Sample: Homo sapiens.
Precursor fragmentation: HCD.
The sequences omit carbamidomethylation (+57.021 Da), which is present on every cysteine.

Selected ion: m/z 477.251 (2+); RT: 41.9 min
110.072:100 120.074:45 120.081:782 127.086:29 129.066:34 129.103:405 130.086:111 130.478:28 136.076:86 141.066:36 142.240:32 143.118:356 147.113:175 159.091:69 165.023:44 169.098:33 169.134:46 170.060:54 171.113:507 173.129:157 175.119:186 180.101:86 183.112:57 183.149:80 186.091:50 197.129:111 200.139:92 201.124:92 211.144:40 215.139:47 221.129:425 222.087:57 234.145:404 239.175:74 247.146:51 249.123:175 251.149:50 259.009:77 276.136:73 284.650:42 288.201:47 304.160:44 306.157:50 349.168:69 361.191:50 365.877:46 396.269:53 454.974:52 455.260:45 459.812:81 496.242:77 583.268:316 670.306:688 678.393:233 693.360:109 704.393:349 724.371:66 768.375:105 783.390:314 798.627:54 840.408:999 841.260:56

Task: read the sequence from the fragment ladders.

The 2+ precursor at m/z 477.251 corresponds to a neutral mass of 952.487 Da.

The y ions, taken from the C-terminus, build up from water plus a proton (19.018):
y1 147.113: +128.095 = K
y2 234.145: +87.032 = S
y3 349.168: +115.023 = D
y4 496.242: +147.074 = F
y5 583.268: +87.026 = S
y6 670.306: +87.038 = S
y7 783.390: +113.084 = L/I
y8 840.408: +57.018 = G
From the end of the y ladder to the whole peptide (MH+): 113.09 = L/I

The match is IGLSSFDSK (calculated mass 952.487 Da). The ladders do not distinguish L from I.

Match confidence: confident
Fragment annotation:
147.113	y1 +K
234.145	y2 +S
349.168	y3 +D
496.242	y4 +F
583.268	y5 +S
670.306	y6 +S
783.390	y7 +L
840.408	y8 +G
171.113	b2 +IG
129.103	y1-H2O
130.086	y1-NH3
143.118	a2
173.129	internal LS-CO
183.112	internal LS-H2O
201.124	internal LS
120.081	imm(F)